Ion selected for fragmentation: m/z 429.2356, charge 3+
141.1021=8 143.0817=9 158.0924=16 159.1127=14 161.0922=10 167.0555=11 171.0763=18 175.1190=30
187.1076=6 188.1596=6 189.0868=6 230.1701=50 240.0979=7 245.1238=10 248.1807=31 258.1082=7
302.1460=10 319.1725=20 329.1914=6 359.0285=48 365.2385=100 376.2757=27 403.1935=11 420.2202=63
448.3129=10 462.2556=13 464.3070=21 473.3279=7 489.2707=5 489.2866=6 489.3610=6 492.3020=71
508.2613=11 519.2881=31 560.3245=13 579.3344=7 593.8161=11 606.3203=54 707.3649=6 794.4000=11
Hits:
  (+229.16)-VYSTSVTGSR 99%
Modified residues: a TMT 6/10/11-plex tag on the N-terminus
Error: -2.1 ppm
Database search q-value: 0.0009
Source protein: SH3 domain-binding glutamic acid-rich-like protein 3 (SH3BGRL3, Q9H299)
Protein positions: 6-15
Taxon: Homo sapiens
Precursor neutral mass: 1284.685 Da
Matched peaks:
175.1190 y1
319.1725 y3
420.2202 y4
519.2881 y5
606.3203 y6
707.3649 y7
794.4000 y8
492.3020 b2
579.3344 b3
158.0924 y1-NH3
245.1238 y2-NH3
302.1460 y3-NH3
403.1935 y4-NH3
464.3070 a2
159.1127 int(SV-CO)
161.0922 int(ST-CO)
171.0763 int(ST-H2O)
187.1076 int(SV)
189.0868 int(ST)
230.1701 cleaved tag

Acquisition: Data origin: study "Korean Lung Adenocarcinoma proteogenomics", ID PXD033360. The sample under study is from Homo sapiens. Peptides were produced with trypsin as the protease. Fragmentation: HCD; instrument: Q Exactive.